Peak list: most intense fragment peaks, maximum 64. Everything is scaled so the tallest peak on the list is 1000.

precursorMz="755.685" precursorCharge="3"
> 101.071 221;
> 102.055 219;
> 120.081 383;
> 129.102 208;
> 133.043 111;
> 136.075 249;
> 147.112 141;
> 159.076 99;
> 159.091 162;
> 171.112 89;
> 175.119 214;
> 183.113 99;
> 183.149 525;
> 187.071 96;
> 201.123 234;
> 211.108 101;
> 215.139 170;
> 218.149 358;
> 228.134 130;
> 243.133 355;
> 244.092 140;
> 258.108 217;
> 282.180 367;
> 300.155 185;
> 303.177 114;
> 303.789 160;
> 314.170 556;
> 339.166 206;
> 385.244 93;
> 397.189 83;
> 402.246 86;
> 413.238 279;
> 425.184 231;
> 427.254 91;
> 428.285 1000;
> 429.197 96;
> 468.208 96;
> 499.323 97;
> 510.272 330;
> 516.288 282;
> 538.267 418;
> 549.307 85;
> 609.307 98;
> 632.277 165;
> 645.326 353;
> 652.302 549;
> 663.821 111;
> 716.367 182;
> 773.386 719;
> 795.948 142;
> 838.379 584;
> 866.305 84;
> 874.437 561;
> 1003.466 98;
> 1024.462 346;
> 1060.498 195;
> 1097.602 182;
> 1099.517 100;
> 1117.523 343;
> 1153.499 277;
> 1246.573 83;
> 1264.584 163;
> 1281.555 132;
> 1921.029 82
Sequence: IEAVLGEEC[Carbamidomethyl]FGGETGAENVQR 0.99
Modified residues: carbamidomethylation on C9
Matched intensity: 44%
Bond coverage: 15 of 20
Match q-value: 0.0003
From protein: Myophilin-like (LOC116290245, A0A6P8HDH6)
Termini: one end was not made by the enzyme
Marked peaks: 773.386 y7, 874.437 y8, 314.170 b3, 120.081 imm(F), 243.133 b2, 645.326 y5, 1117.523 y11, 516.288 y4, 413.238 b4, 101.071 imm(Q), 102.055 imm(E), 258.108 int GAE, 175.119 y1, 1060.498 y10, 300.155 int EAV, 716.367 y6, 215.139 a2, 1264.584 y12, 244.092 int GGE, 303.177 y2, 133.043 imm(C(cam)), 1099.517 y11-H2O, 1003.466 y9, 429.197 int LGEE, 385.244 a4, 402.246 y3, 1246.573 y12-H2O

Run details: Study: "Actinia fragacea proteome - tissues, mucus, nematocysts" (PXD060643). The specimen is from Actinia fragacea. Experimental condition: extract: SDT buffer protein extract, trypsin digest. Digestion protease: trypsin. Recorded with HCD fragmentation (instrument: Q Exactive HF).